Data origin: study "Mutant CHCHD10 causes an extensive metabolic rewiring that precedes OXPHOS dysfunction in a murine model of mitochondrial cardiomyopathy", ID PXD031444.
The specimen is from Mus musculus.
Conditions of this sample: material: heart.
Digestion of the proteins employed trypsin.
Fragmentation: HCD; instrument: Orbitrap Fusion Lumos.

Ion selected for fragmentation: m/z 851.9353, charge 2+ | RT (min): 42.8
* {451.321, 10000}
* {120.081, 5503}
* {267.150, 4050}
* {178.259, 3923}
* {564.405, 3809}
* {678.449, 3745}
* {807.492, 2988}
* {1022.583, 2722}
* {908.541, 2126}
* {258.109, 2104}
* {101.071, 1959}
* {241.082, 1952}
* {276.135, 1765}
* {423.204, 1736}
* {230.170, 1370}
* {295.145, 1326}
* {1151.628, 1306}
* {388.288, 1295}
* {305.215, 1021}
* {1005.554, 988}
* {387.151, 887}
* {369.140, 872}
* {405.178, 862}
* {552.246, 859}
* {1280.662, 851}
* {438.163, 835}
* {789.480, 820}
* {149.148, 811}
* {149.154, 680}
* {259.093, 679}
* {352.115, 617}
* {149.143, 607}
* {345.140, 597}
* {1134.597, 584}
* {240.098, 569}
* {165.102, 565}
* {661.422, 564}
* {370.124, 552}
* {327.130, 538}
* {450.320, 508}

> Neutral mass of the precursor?
1701.856 Da. Working: subtract the proton mass 1.00728 from the m/z, then multiply by 2.

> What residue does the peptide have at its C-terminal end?
Lysine, K.

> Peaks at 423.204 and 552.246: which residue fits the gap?
The interval measures 129.042 and matches glutamate (E), residue mass 129.043.

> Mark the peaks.
y1: 451.321
y2: 564.405
y3: 678.449
y4: 807.492
y5: 908.541
y6: 1022.583
y7: 1151.628
y8: 1280.662
b2: 295.145
b3: 423.204
b4: 552.246
y3-NH3: 661.422
y4-H2O: 789.480
y6-NH3: 1005.554
y7-NH3: 1134.597
a2: 267.150
int(QE-H2O): 240.098
int(EE-H2O): 241.082
int(QE): 258.109
int(EE): 259.093
int(FQ): 276.135
int(ENT-H2O): 327.130
int(ENT): 345.140
int(QEE-H2O): 369.140
int(QEE): 387.151
int(FQE): 405.178
immonium Q: 101.071
immonium F: 120.081
intact tag: 305.215

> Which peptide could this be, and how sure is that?
FFQEENTENLK[TMTpro]
How sure: near certain
Not ruled out: none

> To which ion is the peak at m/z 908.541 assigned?
At m/z 908.541 the ion is y5, which denotes the last 5 residues (TENLK), charge 1+.